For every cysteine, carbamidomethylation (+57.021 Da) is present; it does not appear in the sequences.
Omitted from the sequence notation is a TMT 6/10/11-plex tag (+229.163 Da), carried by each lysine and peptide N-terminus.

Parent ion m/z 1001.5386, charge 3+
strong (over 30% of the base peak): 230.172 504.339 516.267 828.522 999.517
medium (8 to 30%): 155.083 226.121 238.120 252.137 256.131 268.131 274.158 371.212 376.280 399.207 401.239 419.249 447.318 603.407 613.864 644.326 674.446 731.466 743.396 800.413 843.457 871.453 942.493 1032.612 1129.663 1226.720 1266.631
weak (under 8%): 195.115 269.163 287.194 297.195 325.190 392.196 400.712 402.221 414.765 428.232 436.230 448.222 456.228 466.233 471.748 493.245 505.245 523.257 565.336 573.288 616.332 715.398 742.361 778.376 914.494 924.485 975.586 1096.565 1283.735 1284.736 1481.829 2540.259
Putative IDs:
  GNDGAVGAAGPP(ox)GPTGPTGPPGFPGAVGAK, moderate
Measured neutral mass: 3001.594 Da
Peak identities:
mz,ion
828.522,y7
516.267,b3
504.339,y3
999.517,b10
230.172,whole tag
613.864,y11++
942.493,b9
871.453,b8
376.280,y1
155.083,internal GP
743.396,b6
1226.720,y11
644.326,b5
800.413,b7
1129.663,y10
268.131,internal GPP(ox)
603.407,y4
399.207,internal PPGF
843.457,a8
401.239,b2
1032.612,y9
256.131,internal GPT
447.318,y2
731.466,y6
226.121,internal AGP
238.120,internal GPT-H2O
674.446,y5
1266.631,b13
252.137,internal GPP
715.398,a6
616.332,a5
414.765,y7++
573.288,b4
975.586,y8
287.194,b1
1096.565,b11
565.336,y10++
1284.736,y12 isotope
456.228,internal PGFPG
914.494,a9
1283.735,y12
195.115,internal PP
924.485,b9-H2O
325.190,internal PGAV
523.257,internal PP(ox)GPTG
466.233,internal PP(ox)GPT

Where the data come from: Recorded for this sample: organism: Mus musculus; material: skin; treatment: vehicle (propylene glycol, ethanol, water); time: 1 week; fraction: 4. Proteins were proteolysed with trypsin. Which instrument and fragmentation? Q Exactive and HCD.